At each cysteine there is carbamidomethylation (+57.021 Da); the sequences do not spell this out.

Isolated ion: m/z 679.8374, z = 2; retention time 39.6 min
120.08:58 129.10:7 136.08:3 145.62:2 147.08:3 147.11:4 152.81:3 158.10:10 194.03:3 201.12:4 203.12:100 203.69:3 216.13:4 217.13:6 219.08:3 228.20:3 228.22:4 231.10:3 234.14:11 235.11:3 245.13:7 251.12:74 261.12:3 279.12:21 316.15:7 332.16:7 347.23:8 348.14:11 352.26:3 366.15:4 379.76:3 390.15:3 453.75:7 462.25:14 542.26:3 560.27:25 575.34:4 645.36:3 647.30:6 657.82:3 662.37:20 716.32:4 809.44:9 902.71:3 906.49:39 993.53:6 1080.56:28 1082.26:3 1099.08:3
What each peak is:
147.11  y1
234.14  y2
347.23  y3
462.25  y4
575.34  y5
662.37  y6
809.44  y7
906.49  y8
453.75  y8++
993.53  y9
1080.56  y10
279.12  b2
366.15  b3
129.10  y1-H2O
216.13  y2-H2O
348.14  b3-H2O
251.12  a2
201.12  internal-SL
217.13  internal-PF-CO
219.08  internal-MS
235.11  internal-FS
245.13  internal-PF
316.15  internal-SLD
332.16  internal-SPF
560.27  internal-PFSLD
120.08  Imm-F
Peptide call: FMSSPFSLDLSK
Conf.: 0.99
Elemental formula: C62H95N13O19S; Error: +1.1 ppm; Explained intensity: 69%; Cleavages seen: 10 of 11; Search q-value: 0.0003

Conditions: Digestion of the proteins employed trypsin. Instrument of acquisition: Q Exactive.